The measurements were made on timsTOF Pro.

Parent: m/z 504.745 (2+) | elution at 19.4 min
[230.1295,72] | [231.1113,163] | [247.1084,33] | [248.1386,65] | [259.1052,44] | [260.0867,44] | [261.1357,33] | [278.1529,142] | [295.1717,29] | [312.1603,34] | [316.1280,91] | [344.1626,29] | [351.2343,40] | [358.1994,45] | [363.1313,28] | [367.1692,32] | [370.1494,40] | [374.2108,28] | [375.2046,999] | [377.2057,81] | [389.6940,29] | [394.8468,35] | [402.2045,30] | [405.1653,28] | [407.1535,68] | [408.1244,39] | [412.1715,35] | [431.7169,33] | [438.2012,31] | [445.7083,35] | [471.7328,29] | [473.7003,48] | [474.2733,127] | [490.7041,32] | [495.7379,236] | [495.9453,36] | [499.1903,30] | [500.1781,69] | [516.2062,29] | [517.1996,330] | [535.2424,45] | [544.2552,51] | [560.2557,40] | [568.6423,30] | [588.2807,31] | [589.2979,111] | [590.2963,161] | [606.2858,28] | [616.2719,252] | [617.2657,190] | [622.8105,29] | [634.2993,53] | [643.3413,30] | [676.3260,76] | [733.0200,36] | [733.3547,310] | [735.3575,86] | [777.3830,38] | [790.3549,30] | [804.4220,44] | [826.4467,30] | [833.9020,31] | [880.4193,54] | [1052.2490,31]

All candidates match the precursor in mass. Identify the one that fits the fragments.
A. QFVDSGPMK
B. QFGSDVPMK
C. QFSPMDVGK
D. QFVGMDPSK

Which one? B, QFGSDVPMK.

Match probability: 99%
Peak labels: {"278.1529": "y2 +MK", "375.2046": "y3 +P", "474.2733": "y4 +V", "589.2979": "y5 +D", "676.3260": "y6 +S", "733.3547": "y7 +G", "880.4193": "y8 +F", "259.1052": "b2-NH3", "316.1280": "b3-NH3", "517.1996": "b5-H2O", "616.2719": "b6-H2O", "248.1386": "a2", "495.7379": "p-H2O++", "260.0867": "GSD internal", "407.1535": "FGSD internal"}